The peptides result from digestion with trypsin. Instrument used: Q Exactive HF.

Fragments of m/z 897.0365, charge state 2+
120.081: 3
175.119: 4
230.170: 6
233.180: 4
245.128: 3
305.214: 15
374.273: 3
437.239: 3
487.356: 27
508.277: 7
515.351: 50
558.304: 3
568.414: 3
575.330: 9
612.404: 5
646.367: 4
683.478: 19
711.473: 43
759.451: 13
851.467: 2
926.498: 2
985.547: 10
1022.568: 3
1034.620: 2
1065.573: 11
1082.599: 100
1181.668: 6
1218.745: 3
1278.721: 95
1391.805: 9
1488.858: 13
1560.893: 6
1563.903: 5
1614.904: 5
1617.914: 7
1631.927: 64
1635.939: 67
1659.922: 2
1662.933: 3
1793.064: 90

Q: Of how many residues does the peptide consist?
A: 14 amino acid residues.

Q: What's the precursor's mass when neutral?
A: Result 1792.058 Da; calc: (m/z − 1.00728) × 2.

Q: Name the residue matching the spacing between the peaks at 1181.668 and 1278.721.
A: Gap of 97.053 observed, consistent with residue mass 97.053 for proline (P).

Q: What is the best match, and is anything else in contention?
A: [TMTpro]-PLPVPPELAPFVGR (confident)

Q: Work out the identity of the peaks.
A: 1082.599 is y10; 1278.721 is y12; 1793.064 is p; 515.351 is b2; 711.473 is b4; 487.356 is a2; 683.478 is a4; 305.214 is cleaved tag; 759.451 is y7; 1065.573 is y10-NH3; 985.547 is y9; 575.330 is y5; 1391.805 is y13; 508.277 is PPELA internal; 1181.668 is y11; 612.404 is b3; 646.367 is y6; 175.119 is y1; 374.273 is a1; 558.304 is y5-NH3; 1218.745 is b9; 437.239 is PPEL internal; 120.081 is imm F; 245.128 is PF internal; 1034.620 is b7

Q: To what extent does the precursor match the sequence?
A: The calculated value is m/z 897.0359, and the resulting error is +0.7 ppm.

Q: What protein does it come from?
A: BAR/IMD domain-containing adapter protein 2 (Baiap2, Q6GMN2), residues 277 to 290.

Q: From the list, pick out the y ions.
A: y1, y5, y6, y7, y9, y10, y11, y12 and y13.

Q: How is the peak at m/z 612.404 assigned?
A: The ion b3 accounts for m/z 612.404: the first 3 residues (PLP), charge 1+.